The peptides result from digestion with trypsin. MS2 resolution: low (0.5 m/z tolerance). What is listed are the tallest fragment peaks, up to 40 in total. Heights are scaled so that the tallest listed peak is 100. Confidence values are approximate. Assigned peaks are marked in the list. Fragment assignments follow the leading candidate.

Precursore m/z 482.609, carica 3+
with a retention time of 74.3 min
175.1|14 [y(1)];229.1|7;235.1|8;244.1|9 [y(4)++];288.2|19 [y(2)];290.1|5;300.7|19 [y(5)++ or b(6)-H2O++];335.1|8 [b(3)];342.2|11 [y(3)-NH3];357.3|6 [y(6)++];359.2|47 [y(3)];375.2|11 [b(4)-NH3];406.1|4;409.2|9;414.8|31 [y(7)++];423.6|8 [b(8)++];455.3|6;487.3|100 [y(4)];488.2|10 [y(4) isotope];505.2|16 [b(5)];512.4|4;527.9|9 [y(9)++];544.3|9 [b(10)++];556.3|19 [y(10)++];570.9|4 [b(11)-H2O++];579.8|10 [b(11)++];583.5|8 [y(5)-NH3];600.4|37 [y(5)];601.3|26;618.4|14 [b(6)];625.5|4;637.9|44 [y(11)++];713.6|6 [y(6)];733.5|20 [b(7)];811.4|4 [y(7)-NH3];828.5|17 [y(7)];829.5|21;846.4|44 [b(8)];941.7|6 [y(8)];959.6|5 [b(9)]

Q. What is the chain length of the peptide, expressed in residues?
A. 13 residues in total.

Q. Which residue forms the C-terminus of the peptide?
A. The residue is arginine (R).

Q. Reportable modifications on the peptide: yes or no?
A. No, nothing to report.

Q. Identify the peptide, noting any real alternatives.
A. GNYGLLDLIQALR 99%